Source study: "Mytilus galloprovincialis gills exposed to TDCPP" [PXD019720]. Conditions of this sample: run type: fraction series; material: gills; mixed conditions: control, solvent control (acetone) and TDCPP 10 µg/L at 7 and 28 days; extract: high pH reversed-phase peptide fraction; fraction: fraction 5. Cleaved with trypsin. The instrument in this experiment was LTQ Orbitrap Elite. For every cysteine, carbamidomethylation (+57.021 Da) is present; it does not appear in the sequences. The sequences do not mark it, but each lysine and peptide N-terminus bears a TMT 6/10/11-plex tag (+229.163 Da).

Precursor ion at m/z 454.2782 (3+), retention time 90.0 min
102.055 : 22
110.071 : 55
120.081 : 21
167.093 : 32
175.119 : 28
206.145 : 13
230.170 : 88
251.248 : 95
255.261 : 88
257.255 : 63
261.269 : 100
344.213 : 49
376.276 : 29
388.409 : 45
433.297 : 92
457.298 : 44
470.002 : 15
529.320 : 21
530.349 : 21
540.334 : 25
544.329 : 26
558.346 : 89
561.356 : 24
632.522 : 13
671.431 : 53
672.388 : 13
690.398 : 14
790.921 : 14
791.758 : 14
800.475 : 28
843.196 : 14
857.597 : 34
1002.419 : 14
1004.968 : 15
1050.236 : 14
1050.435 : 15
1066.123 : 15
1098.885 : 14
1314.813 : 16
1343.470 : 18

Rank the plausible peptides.
NITLEQGK, near certain, 99%

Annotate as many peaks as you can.
- immonium E, 102.055
- tag ion, 230.170
- b1, 344.213
- y1, 376.276
- y2, 433.297
- b2, 457.298
- a3, 530.349
- b3-H2O, 540.334
- y3-NH3, 544.329
- b3, 558.346
- y3, 561.356
- b4, 671.431
- y4-H2O, 672.388
- y4, 690.398
- b5, 800.475

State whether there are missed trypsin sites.
No, none.

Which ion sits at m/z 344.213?
At m/z 344.213 the ion is b1, which denotes the first residue (N), charge 1+.

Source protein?
Aldehyde dehydrogenase domain-containing protein (MGAL_10B070901, A0A8B6EUV2), residues 114 to 121.

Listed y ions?
y1, y2, y3 and y4.